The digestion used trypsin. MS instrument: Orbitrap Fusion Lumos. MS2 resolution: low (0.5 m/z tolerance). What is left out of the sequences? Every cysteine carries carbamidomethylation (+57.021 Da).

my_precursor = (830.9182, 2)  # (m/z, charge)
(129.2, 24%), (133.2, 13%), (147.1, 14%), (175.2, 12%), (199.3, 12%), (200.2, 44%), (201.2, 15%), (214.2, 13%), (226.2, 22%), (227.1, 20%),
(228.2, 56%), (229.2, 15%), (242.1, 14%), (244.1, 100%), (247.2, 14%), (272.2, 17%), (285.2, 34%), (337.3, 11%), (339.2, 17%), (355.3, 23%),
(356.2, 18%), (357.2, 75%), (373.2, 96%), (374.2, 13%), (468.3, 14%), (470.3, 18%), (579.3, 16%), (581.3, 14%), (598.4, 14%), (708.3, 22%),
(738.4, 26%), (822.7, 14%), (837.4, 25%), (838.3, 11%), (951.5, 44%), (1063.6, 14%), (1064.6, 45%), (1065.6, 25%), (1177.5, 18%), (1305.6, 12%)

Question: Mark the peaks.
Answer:
* 147.1 = y1 +K
* 337.3 = y2 +W[+3.9949]
* 708.3 = y5 +NQE
* 837.4 = y6 +E
* 1064.6 = y8 +NL
* 228.2 = b2 +NL
* 285.2 = b3 +G
* 129.2 = y1-18
* 579.3 = b6-18
* 200.2 = a2
* 470.3 = a5
* 838.3 = y6 isotope
* 1065.6 = y8 isotope

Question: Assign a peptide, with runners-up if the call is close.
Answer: NLGVNVNLENQEW[+3.9949]K [90%]

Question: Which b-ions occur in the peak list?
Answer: b2 and b3.

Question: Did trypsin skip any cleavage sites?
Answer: Zero missed sites.

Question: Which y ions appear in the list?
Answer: y1, y2, y5, y6 and y8.